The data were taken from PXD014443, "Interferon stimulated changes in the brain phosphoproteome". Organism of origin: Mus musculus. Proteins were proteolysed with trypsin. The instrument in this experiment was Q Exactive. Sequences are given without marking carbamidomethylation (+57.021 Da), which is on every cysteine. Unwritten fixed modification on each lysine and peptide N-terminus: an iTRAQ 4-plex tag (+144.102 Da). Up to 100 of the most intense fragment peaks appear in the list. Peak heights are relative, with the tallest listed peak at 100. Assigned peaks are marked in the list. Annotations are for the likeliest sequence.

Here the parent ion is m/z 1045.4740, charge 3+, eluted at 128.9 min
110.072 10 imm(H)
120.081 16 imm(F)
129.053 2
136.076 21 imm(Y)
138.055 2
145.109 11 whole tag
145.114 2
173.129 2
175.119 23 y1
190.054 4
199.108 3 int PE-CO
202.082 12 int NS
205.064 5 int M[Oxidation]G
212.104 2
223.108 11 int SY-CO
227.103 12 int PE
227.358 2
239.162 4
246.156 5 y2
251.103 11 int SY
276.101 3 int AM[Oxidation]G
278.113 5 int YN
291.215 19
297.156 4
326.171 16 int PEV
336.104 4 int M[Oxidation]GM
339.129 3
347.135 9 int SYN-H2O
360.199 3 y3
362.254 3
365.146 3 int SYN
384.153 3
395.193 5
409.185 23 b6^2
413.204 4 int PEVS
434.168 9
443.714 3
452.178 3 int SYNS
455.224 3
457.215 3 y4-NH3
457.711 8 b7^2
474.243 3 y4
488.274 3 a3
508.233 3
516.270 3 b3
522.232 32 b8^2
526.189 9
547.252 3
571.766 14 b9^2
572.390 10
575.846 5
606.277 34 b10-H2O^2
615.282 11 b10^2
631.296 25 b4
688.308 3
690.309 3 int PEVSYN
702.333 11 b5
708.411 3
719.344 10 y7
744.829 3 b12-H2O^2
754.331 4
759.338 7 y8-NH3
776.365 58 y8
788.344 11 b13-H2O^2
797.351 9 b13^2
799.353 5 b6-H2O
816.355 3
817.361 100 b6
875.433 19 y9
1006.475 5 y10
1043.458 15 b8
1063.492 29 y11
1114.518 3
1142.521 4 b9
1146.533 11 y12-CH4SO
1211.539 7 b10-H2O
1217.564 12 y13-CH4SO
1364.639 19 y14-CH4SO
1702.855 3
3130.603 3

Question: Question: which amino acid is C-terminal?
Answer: That is arginine (R).

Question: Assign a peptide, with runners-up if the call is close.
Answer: FSHDADPEVSYNSIFAM[Oxidation]GMVGSGTNNAR (0.99)

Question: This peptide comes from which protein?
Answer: 26S proteasome non-ATPase regulatory subunit 2 (Psmd2, Q8VDM4), residues 713 to 740.

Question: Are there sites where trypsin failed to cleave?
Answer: None.